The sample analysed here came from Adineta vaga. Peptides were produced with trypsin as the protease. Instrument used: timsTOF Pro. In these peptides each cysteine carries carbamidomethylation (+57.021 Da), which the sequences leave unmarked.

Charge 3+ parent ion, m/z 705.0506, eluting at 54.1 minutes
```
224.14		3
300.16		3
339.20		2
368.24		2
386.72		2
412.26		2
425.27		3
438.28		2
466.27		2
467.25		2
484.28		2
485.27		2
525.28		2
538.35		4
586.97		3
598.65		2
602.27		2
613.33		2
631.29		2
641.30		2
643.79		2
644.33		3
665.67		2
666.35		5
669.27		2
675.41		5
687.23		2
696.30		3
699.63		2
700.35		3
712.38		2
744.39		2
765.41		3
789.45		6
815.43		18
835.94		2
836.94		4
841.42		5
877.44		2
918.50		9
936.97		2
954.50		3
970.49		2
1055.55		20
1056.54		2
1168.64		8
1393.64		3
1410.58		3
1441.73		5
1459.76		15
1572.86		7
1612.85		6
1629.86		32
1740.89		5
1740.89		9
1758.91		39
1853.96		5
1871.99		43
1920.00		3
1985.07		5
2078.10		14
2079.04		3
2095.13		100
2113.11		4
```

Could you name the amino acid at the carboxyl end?
Arginine, symbol R.

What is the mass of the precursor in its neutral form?
2112.130 Da, found by subtracting 1.00728 from the m/z and multiplying the difference by 3.

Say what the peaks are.
425.27: y3 | 538.35: y4 | 675.41: y5 | 789.45: y6 | 918.50: y7 | 1055.55: y8 | 1168.64: y9 | 666.35: y10++ | 1459.76: y11 | 1572.86: y12 | 1629.86: y13 | 815.43: y13++ | 1758.91: y14 | 586.97: y14+++ | 1871.99: y15 | 1985.07: y16 | 484.28: b4 | 386.72: y6-NH3++ | 1612.85: y13-NH3 | 1740.89: y14-H2O | 1853.96: y15-H2O | 224.14: b2-H2O | 466.27: b4-H2O | 467.25: b4-NH3 | 765.41: b7-NH3 | 835.94: b14-H2O++ | 300.16: internal LEG

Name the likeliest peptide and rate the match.
QLLEGLQYLHENHILHR
Confidence in the match: 99%
Competing matches: nothing close